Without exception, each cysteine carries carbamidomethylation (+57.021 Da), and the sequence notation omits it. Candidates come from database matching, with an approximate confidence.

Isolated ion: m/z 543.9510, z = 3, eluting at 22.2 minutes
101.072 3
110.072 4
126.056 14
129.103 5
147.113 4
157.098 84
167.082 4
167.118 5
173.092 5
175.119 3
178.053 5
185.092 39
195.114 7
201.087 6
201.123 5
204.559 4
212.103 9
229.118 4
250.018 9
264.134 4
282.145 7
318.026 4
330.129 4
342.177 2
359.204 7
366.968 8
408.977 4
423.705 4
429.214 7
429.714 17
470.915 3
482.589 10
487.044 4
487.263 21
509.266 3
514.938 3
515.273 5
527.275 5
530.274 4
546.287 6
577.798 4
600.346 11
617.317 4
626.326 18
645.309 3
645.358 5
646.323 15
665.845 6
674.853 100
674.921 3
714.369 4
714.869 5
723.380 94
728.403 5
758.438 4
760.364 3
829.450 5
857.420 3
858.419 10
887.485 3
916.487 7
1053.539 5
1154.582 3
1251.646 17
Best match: SPPPPTHSTQLGAPSR (99%)
Mods: none | Elemental formula: C70H112N22O23 | Precursor mass error: +2.5 ppm | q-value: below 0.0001 | Taxon: Homo sapiens | Neutral mass: 1628.831 Da
Fragment annotation: y(1) = 175.119, y(3) = 359.204, y(5) = 487.263, y(6) = 600.346, y(7) = 728.403, y(8) = 829.450, y(9) = 916.487, y(10) = 1053.539, y(10) 2+ = 527.275, y(11) = 1154.582, y(11) 2+ = 577.798, y(12) = 1251.646, y(12) 2+ = 626.326, y(13) 2+ = 674.853, y(14) 2+ = 723.380, y(14) 3+ = 482.589, y(15) 3+ = 514.938, b(2) = 185.092, b(3) = 282.145, y(3)-NH3 = 342.177, y(12)-H2O 2+ = 617.317, y(13)-H2O 2+ = 665.845, y(14)-NH3 2+ = 714.869, b(2)-H2O = 167.082, b(3)-H2O = 264.134, a(2) = 157.098, internal PP-CO = 167.118, internal PP = 195.114, internal PPPTH = 530.274, imm. Q = 101.072, imm. H = 110.072, y(15) 3+ isotope = 515.273

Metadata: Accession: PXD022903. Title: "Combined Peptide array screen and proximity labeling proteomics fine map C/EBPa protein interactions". Origin (species): Homo sapiens. Sample conditions: strain: NB4; material: cells; extract: neutravidin pulldown of biotinylated proteins; method: BioID, label-free DDA, Q Exactive HF-X. Proteolysis: trypsin. Ions fragmented via HCD.